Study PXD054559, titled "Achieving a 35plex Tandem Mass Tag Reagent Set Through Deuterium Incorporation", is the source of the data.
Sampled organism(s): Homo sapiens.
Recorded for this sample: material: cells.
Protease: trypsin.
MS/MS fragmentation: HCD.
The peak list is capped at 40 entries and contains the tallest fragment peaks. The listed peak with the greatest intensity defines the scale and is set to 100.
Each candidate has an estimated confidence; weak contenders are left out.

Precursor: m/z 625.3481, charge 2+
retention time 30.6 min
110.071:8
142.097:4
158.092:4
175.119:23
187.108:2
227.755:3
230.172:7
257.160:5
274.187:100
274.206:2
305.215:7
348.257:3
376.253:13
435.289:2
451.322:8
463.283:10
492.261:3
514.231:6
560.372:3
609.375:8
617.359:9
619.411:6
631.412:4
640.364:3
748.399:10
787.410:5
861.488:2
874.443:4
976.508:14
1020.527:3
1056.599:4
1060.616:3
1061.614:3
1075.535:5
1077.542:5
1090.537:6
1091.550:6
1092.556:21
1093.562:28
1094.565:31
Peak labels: y1 = 175.119; y2 = 274.187; y7 = 787.410; y8 = 874.443; b1 = 376.253; b2 = 463.283; b4 = 617.359; b5 = 748.399; b6 = 861.488; b7 = 976.508; y1-NH3 = 158.092; y2-NH3 = 257.160; a1 = 348.257; a2 = 435.289; int. PGMID = 514.231; intact tag = 305.215
Candidate sequences: {"[+304.2071]-ASPGMIDVR": "99%"}
PTMs: a TMTpro tag on the N-terminus; Elemental formula: C47[13C]7H93N13[15N]2O16S; Theoretical neutral mass: 1248.6821 Da; Precursor error: -0.4 ppm; Share of listed intensity explained: 55%; Backbone bonds with an ion: 7 of 8; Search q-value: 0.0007; Organism: Homo sapiens